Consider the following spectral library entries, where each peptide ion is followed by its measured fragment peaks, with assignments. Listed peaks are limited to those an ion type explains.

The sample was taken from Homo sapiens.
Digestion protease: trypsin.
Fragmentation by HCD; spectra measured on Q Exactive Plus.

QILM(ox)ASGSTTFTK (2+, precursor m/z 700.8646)
129.10:100.0 = y1-H2O; 214.15:71.7 = a2
899.45:52.2 = y9; 120.08:42.8 = F immonium
147.11:40.8 = y1; 828.41:39.5 = y8
242.15:30.1 = b2; 248.16:28.1 = y2
130.09:27.2 = y1-NH3; 741.38:25.5 = y7
691.85:25.3 = parent-H2O++; 101.07:24.2 = a1
1095.57:21.6 = y11-CH4SO; 338.21:18.1 = b3-NH3
982.48:16.4 = y10-CH4SO; 224.14:14.0 = b2-H2O
1159.56:14.0 = y11; 395.23:13.1 = y3
485.25:12.8 = b4-NH3
Confidence in the match: probable

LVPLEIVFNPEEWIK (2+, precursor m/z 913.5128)
340.19:100.0 = int. PLE; 801.41:43.3 = y6
453.27:39.4 = int. PLEI; 1062.53:37.5 = y8
915.45:30.8 = y7; 1161.59:29.6 = y9
185.17:21.7 = a2; 120.08:21.2 = F immonium
213.16:16.4 = b2; 147.11:14.6 = y1
129.10:14.1 = y1-H2O; 552.34:13.7 = b5
341.14:12.8 = int. NPE; 159.09:11.7 = W immonium
439.25:9.4 = int. VPLE; 446.28:9.1 = y3
356.14:8.9 = int. PEE; 575.32:8.9 = y4
130.09:8.6 = y1-NH3; 1613.86:6.7 = y13
260.20:6.5 = y2
Confidence in the match: secure

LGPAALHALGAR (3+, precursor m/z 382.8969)
175.12:100.0 = y1; 110.07:99.5 = H immonium
624.36:61.9 = y6; 487.30:50.3 = y5
240.13:39.2 = int. PAA; 312.68:29.6 = y6++
303.18:28.1 = y3; 435.27:24.9 = int. LHAL
143.12:24.3 = a2; 737.43:24.3 = y7
416.26:23.2 = y4; 171.11:21.8 = b2
440.26:19.7 = y9++; 226.12:19.6 = int. GPA
808.48:17.5 = y8; 158.09:15.2 = y1-NH3
517.30:14.2 = y11++
Confidence in the match: secure

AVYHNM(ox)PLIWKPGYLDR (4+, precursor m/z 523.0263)
720.37:100.0 = y6; 143.12:49.9 = a2
175.12:28.0 = y1; 110.07:21.7 = H immonium
136.08:19.6 = Y immonium; 732.31:18.9 = b6
159.09:18.0 = W immonium; 360.69:16.1 = y6++
1034.54:13.3 = y8; 183.15:12.9 = int. PL-CO
171.11:11.8 = b2; 623.32:11.7 = y5
301.13:11.2 = int. YH; 848.46:10.6 = y7
272.17:10.5 = int. IW-CO; 315.18:10.5 = int. WK
562.21:10.1 = int. YHNM(ox); 211.14:10.0 = int. PL
585.28:9.7 = b5; 424.74:8.4 = y7++
366.66:7.8 = b6++; 415.17:6.9 = int. YHN
199.18:6.8 = int. LI-CO; 300.17:6.5 = int. IW
155.08:4.5 = int. PG; 574.31:4.4 = y9++
703.34:4.1 = y6-NH3; 630.86:3.3 = y10++
252.11:3.3 = int. HN; 1147.61:3.3 = y9
403.23:3.3 = y3; 566.29:3.2 = y4
262.08:3.2 = int. NM(ox); 318.14:3.2 = int. PGY
227.17:3.1 = int. LI
Confidence in the match: probable

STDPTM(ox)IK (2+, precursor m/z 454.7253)
129.10:100.0 = y1-H2O; 605.33:70.7 = y5
171.08:68.1 = b2-H2O; 541.33:58.1 = y5-CH4SO
147.11:49.4 = y1; 161.09:46.3 = a2
189.09:44.6 = b2; 130.09:35.6 = y1-NH3
303.17:27.2 = y5++; 656.36:26.9 = y6-CH4SO
286.10:23.4 = b3-H2O; 720.36:22.9 = y6
508.28:17.9 = y4; 346.14:13.4 = int. PTM(ox)
104.05:13.4 = M immonium; 407.23:11.4 = y3
Confidence in the match: secure

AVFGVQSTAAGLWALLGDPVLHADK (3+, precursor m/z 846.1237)
120.08:100.0 = F immonium; 779.44:73.6 = y7
951.49:57.1 = y9; 159.09:50.9 = W immonium
143.12:36.3 = a2; 375.20:28.2 = b4
171.11:27.2 = b2; 1064.57:26.6 = y10
470.23:22.6 = y4; 129.10:22.1 = y1-H2O
1177.65:18.3 = y11; 1248.68:17.0 = y12
147.11:16.1 = y1; 110.07:15.7 = H immonium
894.46:14.6 = y8; 228.13:14.1 = int. VQ
583.31:13.6 = y5; 1434.76:13.1 = y13
446.28:12.7 = a5; 333.17:12.5 = y3
101.07:12.4 = Q immonium; 304.16:12.1 = int. VFG
301.15:10.6 = int. TAAG; 130.09:10.0 = y1-NH3
1102.58:9.9 = b12; 205.10:9.5 = int. FG
197.13:9.2 = int. PV; 989.50:8.3 = b11
932.49:8.3 = b10; 633.33:8.1 = int. PVLHAD
933.46:7.3 = y9-H2O; 318.18:7.2 = b3
185.13:6.9 = int. AL; 247.14:6.9 = int. VF
157.13:6.9 = int. AL-CO; 242.15:6.8 = int. AGL
474.28:6.7 = b5
Confidence in the match: secure